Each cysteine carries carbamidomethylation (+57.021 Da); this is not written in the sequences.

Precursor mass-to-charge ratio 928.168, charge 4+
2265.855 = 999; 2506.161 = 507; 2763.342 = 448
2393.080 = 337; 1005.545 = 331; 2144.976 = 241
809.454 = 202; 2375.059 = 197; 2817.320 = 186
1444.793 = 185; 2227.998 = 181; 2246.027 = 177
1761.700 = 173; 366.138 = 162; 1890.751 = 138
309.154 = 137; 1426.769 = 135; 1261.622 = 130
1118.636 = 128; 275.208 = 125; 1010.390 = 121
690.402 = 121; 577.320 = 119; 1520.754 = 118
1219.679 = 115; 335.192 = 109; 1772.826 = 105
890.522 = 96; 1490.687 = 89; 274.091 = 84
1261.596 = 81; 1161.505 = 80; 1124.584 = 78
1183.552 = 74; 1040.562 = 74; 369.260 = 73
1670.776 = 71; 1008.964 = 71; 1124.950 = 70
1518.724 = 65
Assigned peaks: 2265.855 = b20, 1005.545 = y9, 1444.793 = y13, 1761.700 = b16, 1890.751 = b17, 1426.769 = y13-H2O, 1118.636 = y10, 1010.390 = b18++, 690.402 = y6, 577.320 = y5, 1219.679 = y11, 335.192 = y3, 890.522 = y8
Top hit: RKEAEGTEEGGEEEDDEEMDPQTIDSLIELSTK (strong)
Modified residues: none; Share of listed intensity explained: 40%; Source protein: Neurosecretory protein VGF (VGF, O15240); Taxon: Homo sapiens; Measured neutral mass: 3708.643 Da

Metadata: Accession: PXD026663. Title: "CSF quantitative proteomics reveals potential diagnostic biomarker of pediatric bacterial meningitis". The sample was obtained from Homo sapiens. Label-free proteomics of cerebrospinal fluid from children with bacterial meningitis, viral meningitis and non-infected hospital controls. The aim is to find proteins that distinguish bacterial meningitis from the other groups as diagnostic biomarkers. Recorded for this sample: material: cerebrospinal fluid. Enzyme: trypsin. The mass spectrometer was Q Exactive. Note that fragments of known charge are reported as if singly charged.